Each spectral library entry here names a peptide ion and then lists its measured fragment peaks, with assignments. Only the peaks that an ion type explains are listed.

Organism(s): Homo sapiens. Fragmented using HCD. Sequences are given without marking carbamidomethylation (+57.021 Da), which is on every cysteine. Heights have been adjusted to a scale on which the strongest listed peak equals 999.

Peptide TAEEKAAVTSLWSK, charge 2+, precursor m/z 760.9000
* 102.06 (83) "immonium E"
* 129.10 (999) "y_1-H2O"
* 130.09 (75) "y_1-NH3"
* 145.10 (200) "a_2"
* 147.11 (342) "y_1"
* 159.09 (230) "immonium W"
* 173.09 (292) "b_2"
* 234.15 (472) "y_2"
* 240.13 (192) "internal-EK-H2O"
* 258.14 (84) "internal-EK"
* 259.09 (115) "internal-EE"
* 302.13 (272) "b_3"
* 420.22 (326) "y_3"
* 431.18 (111) "b_4"
* 559.27 (88) "b_5"
* 601.83 (74) "y_11-NH3++"
* 610.34 (109) "y_11++"
* 620.34 (84) "y_5"
* 674.86 (82) "y_12++"
* 675.37 (108) "y_12++ M+1"
* 701.35 (111) "b_7"
* 710.38 (114) "y_13++"
* 721.39 (260) "y_6"
* 800.42 (100) "b_8"
* 820.46 (196) "y_7"
* 891.49 (479) "y_8"
* 962.54 (612) "y_9"
* 1090.62 (102) "y_10"
* 1101.57 (84) "b_11"
* 1219.67 (75) "y_11"
* 1220.67 (77) "y_11 M+1"
Match probability: 99%

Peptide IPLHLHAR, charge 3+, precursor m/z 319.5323
* 110.07 (385) "immonium H"
* 175.12 (205) "y_1"
* 183.15 (364) "a_2"
* 192.11 (27) "y_3++"
* 193.13 (24) "b_2-H2O"
* 211.14 (57) "b_2"
* 223.16 (98) "internal-LH-CO"
* 246.16 (110) "y_2"
* 251.15 (286) "internal-LH"
* 281.84 (388) "y_7+++"
* 317.18 (999) "y_5++"
* 348.20 (138) "internal-PLH"
* 373.73 (346) "y_6++"
* 383.22 (377) "y_3"
* 422.25 (447) "y_7++"
* 496.30 (658) "y_4"
* 633.36 (491) "y_5"
* 746.44 (127) "y_6"
Match probability: 99%

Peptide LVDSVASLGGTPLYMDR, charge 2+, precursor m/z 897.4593
* 136.08 (473) "immonium Y"
* 173.13 (154) "internal-SL-CO"
* 175.12 (910) "y_1"
* 185.16 (544) "a_2"
* 201.12 (198) "internal-SL"
* 213.16 (343) "b_2"
* 284.12 (233) "internal-VDS-H2O"
* 302.13 (171) "internal-VDS"
* 328.19 (168) "b_3"
* 397.21 (289) "b_4-H2O"
* 415.22 (205) "b_4"
* 421.19 (140) "y_3"
* 496.28 (141) "b_5-H2O"
* 794.39 (351) "y_6"
* 952.46 (249) "y_8"
* 1009.48 (999) "y_9"
* 1122.56 (321) "y_10"
* 1209.59 (559) "y_11"
* 1280.63 (699) "y_12"
Match probability: 99%

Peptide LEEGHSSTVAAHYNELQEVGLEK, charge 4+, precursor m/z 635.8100
* 110.07 (822) "immonium H"
* 129.10 (482) "y_1-H2O"
* 130.09 (135) "y_1-NH3"
* 136.08 (127) "immonium Y"
* 147.11 (350) "y_1"
* 215.14 (925) "a_2"
* 243.13 (485) "b_2"
* 258.15 (404) "y_2-H2O"
* 276.16 (344) "y_2"
* 301.13 (140) "internal-HY"
* 446.26 (999) "y_4"
* 545.33 (676) "y_5"
* 610.29 (294) "b_12++"
* 656.37 (134) "y_6-H2O"
* 674.38 (836) "y_6"
* 748.84 (146) "b_14++"
* 785.41 (609) "y_7-NH3"
* 802.43 (360) "y_7"
* 804.36 (111) "b_15-H2O++"
* 813.37 (834) "b_15++"
* 869.92 (254) "b_16++"
* 1082.51 (255) "b_11"
* 1158.60 (267) "y_10"
Match probability: 90%